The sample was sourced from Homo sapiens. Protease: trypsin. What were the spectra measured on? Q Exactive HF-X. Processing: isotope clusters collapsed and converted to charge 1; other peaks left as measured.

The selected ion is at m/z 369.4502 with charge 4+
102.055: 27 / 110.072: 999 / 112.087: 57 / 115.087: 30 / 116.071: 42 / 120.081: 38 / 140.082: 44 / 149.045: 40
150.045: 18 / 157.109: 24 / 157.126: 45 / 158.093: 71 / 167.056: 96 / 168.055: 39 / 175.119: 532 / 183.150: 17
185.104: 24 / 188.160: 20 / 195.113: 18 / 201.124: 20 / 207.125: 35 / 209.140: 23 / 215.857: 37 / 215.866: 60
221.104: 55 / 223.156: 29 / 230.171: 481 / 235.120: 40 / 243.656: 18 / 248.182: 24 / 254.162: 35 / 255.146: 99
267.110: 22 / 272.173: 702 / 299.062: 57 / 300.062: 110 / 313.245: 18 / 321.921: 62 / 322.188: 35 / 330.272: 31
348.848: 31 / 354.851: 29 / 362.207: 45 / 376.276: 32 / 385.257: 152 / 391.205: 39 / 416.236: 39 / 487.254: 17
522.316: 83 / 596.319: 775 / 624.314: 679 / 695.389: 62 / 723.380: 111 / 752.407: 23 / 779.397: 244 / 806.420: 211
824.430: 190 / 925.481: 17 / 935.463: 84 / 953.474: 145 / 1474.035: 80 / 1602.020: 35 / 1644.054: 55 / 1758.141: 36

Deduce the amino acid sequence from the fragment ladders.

The precursor m/z of 369.4502 at charge 4+ translates to a neutral mass of 1473.772 Da.

y series, read from the C-terminus, starting from water plus a proton (19.018):
y1 175.119: +156.101 = R
y2 272.173: +97.054 = P
y3 385.257: +113.084 = L/I
y4 522.316: +137.059 = H
y6 752.407: +230.091 = a gap consistent with E + T, or M + V
Last y ion to MH+: 722.37 = a gap that this step does not resolve

b series, N-terminal end first, starting from the mass of a proton (1.007):
b2 487.254: +486.247 = a gap consistent with C(+57.02) + P, or E + Q, after taking off the terminal +229.16
b3 624.314: +137.060 = H
b4 723.380: +99.066 = V
b5 824.430: +101.050 = T
b6 953.474: +129.044 = E

Reading, N- to C-terminus: [gap 486.247]HVTEHLPR (unresolved stretches are given as masses). L is written for L/I.

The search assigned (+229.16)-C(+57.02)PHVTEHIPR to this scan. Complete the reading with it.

486.247: (+229.16)-C(+57.02)P, 486.246 by calculation
The whole peptide comes to 1473.771 Da, against 1473.772 measured.

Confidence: confident
Interpreted peaks:
imm. E	102.055
imm. H	110.072
imm. R-NH3	112.087
y1-H2O+	157.109
y1-NH3+	158.093
y1+	175.119
int. VT	201.124
int. PH-CO	207.125
tag ion	230.171
int. PH	235.120
y2-H2O+	254.162
y2-NH3+	255.146
int. EH	267.110
y2+	272.173
a1+	362.207
y3+	385.257
b2+	487.254
y4+	522.316
a3+	596.319
b3+	624.314
a4+	695.389
b4+	723.380
y6+	752.407
b5-H2O+	806.420
b5+	824.430
a6+	925.481
b6-H2O+	935.463
b6+	953.474